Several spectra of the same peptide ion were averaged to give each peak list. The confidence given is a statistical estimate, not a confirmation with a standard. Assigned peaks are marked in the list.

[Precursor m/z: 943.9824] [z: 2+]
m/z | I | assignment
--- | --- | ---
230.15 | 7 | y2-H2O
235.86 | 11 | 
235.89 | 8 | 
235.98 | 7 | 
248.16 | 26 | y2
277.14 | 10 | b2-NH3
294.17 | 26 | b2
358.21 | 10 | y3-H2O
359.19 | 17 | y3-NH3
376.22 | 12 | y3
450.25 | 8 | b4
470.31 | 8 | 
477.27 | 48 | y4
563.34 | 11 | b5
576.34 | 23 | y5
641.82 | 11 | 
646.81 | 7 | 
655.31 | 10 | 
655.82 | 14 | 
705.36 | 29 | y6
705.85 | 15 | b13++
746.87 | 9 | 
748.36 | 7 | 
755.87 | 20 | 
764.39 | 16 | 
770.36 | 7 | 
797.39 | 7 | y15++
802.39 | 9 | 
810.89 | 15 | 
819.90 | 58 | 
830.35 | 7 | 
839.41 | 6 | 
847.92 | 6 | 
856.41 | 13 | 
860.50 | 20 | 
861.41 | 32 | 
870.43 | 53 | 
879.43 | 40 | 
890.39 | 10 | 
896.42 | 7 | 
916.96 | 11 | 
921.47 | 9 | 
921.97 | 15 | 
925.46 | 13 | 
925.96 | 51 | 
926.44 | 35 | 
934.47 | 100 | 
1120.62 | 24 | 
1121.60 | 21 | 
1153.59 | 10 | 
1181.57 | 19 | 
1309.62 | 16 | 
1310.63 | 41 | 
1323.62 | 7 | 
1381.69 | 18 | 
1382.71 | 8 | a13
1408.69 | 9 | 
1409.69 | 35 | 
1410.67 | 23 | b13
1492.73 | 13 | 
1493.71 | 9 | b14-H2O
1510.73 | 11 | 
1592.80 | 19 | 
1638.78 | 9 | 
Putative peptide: HRGVICEKCGVEVTQTK
Confidence: 99%
PTMs: none; Chemical formula: C78H135N25O25S2; Calculated monoisotopic mass: 1885.9502 Da; Explained intensity: 24%; Cleavages seen: 8 of 16; Stretches of unproven order: H1-R2, G3-V4, C6-V11, T16-K17

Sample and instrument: The sample analysed here came from Escherichia coli. Fragmentation method: HCD.